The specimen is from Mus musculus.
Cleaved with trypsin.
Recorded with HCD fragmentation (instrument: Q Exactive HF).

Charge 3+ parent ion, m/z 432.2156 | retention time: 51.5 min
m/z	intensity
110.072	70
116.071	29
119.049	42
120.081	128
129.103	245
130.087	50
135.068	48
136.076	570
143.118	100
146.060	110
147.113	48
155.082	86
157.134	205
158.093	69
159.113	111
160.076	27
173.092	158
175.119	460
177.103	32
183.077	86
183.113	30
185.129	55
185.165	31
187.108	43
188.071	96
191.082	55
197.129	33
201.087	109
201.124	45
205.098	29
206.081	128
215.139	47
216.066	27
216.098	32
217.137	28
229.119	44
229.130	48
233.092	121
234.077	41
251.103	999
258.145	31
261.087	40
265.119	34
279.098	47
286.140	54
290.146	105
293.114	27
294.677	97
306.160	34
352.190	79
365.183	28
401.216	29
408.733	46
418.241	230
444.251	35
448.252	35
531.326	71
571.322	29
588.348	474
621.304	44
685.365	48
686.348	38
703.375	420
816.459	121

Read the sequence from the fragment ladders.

The neutral mass of the precursor (m/z 432.2156, 3+) is 1293.625 Da.

Reading the y ions from the C-terminus, with water plus a proton (19.018) as the start:
y1 175.119: +156.101 = R
y2 290.146: +115.027 = D
y3 418.241: +128.095 = K
y4 531.326: +113.085 = L/I
y5 588.348: +57.022 = G
y6 703.375: +115.027 = perhaps D
y7 816.459: +113.084 = L/I
Step from the last y ion to MH+: 478.17 = an unassigned stretch

What the steps support is {478.17}L{115.027}GLKDR; they leave the rest open. Read L as L or I.

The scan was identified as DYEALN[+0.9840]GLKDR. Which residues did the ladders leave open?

- DYEA: calculated 478.170, observed 478.17
- N[+0.9840]: calculated 115.027, observed 115.027
Calculated mass 1293.620 Da; observed 1293.625 Da.

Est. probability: 0.99
Ion assignments:
* 136.076 = imm. Y
* 157.134 = int(AL-CO)
* 158.093 = y1-NH3+
* 173.092 = int(EA-CO)
* 175.119 = y1+
* 183.077 = int(EA-H2O)
* 185.129 = int(AL)
* 201.087 = int(EA)
* 201.124 = int(LN[+0.9840]-CO)
* 229.119 = int(LN[+0.9840])
* 251.103 = a2+
* 261.087 = b2-H2O+
* 265.119 = int(YE-CO)
* 279.098 = b2+
* 286.140 = int(LN[+0.9840]G)
* 290.146 = y2+
* 293.114 = int(YE)
* 294.677 = y5++
* 352.190 = y6++
* 401.216 = y3-NH3+
* 408.733 = y7++
* 418.241 = y3+
* 444.251 = y8++
* 531.326 = y4+
* 571.322 = y5-NH3+
* 588.348 = y5+
* 685.365 = y6-H2O+
* 686.348 = y6-NH3+
* 703.375 = y6+
* 816.459 = y7+